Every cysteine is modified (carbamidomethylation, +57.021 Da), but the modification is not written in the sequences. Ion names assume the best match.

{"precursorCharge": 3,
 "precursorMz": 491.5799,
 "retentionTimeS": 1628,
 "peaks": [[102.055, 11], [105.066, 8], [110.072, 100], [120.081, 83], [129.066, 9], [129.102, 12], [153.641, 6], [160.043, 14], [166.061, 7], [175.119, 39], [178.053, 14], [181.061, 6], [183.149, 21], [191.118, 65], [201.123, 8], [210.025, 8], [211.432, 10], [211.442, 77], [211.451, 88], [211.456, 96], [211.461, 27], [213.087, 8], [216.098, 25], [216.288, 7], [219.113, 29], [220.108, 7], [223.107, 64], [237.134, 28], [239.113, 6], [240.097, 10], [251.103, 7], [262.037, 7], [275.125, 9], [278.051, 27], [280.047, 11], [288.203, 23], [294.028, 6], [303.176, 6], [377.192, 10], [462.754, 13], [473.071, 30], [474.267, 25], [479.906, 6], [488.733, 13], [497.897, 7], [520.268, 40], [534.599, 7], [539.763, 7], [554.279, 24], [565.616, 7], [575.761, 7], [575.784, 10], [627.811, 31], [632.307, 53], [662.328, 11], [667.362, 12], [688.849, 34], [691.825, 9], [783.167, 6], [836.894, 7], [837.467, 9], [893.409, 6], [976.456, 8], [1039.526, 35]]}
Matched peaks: 175.119 y1; 303.176 y2; 554.279 y4; 667.362 y5; 837.467 y7; 462.754 y8++; 1039.526 y9; 520.268 y9++; 627.811 y11++; 219.113 b2; 575.784 y10-NH3++; 191.118 a2; 110.072 immonium H; 120.081 immonium F
Top candidate: AFSQN(deam)SGLINHQR
Probability: 99%
Other possibilities: none
PTMs: deamidation on N5
Precursor error: +0.7 ppm
Explained intensity: 35%
Bond coverage: 8 of 12
Source protein: Zinc finger protein 24 (ZNF24, P17028)
Position in protein: 315-327
Taxon: Homo sapiens
Observed mass: 1471.718 Da
Residues the ladder does not order: A1-F2, S3-Q4, G7-L8, N10-H11

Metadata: The analysed material came from Homo sapiens. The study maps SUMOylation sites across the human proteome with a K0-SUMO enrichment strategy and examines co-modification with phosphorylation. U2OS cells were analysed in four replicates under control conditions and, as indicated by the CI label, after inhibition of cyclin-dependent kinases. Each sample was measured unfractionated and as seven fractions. Sample conditions: strain: U2OS; material: cells; extract: SUMO-modified peptides enriched; method: Q Exactive HF, fractionated; fraction: fraction 3. The protein sample was treated with trypsin for digestion. Dissociation method: HCD.